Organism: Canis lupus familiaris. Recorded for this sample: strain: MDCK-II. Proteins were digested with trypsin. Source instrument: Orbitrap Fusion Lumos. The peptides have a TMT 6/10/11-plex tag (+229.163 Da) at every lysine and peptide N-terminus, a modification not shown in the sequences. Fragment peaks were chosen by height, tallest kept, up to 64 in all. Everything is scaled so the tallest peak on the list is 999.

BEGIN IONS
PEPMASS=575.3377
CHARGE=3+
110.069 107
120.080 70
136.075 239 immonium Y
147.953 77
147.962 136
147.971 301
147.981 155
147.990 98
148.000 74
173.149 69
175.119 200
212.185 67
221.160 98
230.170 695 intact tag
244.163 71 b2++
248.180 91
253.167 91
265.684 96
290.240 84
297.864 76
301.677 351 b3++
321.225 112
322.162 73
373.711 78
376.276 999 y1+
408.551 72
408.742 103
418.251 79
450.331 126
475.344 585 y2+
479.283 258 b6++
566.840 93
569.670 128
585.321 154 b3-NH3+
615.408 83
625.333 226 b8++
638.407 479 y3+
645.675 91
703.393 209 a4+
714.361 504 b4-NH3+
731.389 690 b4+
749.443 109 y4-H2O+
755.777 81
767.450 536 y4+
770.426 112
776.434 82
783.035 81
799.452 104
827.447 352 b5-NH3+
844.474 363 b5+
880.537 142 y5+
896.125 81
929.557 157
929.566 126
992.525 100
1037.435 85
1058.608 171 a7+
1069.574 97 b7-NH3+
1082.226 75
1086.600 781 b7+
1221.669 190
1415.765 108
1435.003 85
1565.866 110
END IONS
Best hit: TRDELIEYVK, probability 0.99
Mods: only the fixed ones; Chemical formula: C72[13C]8H132N16[15N]2O23; Theoretical neutral mass: 1722.9922 Da; Mass error: -0.5 ppm; Matched intensity: 64%; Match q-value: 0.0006; From protein: Coiled-coil domain containing 91 (CCDC91, A0A8C0Z1A2); Position in protein: 392-401; Taxon: Canis lupus; Measured neutral mass: 1722.991 Da